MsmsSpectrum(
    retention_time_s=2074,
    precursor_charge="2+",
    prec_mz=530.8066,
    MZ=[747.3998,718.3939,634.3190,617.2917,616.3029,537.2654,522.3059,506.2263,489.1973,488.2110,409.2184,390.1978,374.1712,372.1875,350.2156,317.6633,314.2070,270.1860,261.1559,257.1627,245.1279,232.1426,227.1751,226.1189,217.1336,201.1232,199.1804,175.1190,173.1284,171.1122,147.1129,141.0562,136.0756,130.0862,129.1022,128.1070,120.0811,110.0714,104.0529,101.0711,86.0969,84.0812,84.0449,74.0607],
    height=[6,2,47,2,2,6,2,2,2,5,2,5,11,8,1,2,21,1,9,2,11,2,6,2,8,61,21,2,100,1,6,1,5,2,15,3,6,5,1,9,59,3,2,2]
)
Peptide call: TVLIPFENK
Confidence: high, 99%
Runners-up: none
Neutral mass: 1059.599 Da
Residues the ladder does not order: T1-V2
Assignments: a1 = 74.06; imm(E-H2O) = 84.04; imm(K-NH3) = 84.08; imm(L/I) = 86.10; imm(F) = 120.08; y1-H2O = 129.10; y1-NH3 = 130.09; y1 = 147.11; a2 = 173.13; int LI-CO = 199.18; b2 = 201.12; int PF-CO = 217.13; int LI = 227.18; int PF = 245.13; y2 = 261.16; b3 = 314.21; y5++ = 317.66; y3-H2O = 372.19; int PFE = 374.17; y3 = 390.20; int PFEN = 488.21; y4 = 537.27; y5-H2O = 616.30; y5-NH3 = 617.29; y5 = 634.32; y6 = 747.40

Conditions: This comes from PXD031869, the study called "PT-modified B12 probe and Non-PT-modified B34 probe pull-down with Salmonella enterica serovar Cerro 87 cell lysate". Organism of origin: Salmonella enterica subsp. enterica serovar Cerro. Pull-down of proteins from Salmonella enterica serovar Cerro 87 lysate using biotinylated DNA probes with or without phosphorothioate (PT) modification. The design compares proteins bound to the PT-modified probe (B12) with those bound to the non-PT probe (B34), which has the same sequence. Streptavidin bead pull-down with biotinylated DNA probes, SDS-PAGE, in-gel trypsin digestion, Strata X desalting, nano-LC C18 (44 min gradient), Q Exactive HCD MS/MS, Mascot search. Sample conditions: strain: Cerro 87; material: cell lysate pull-down; medium: LB; treatment: PT-modified DNA probe B12 pull-down. Protease for the digest: trypsin. Spectra from Q Exactive.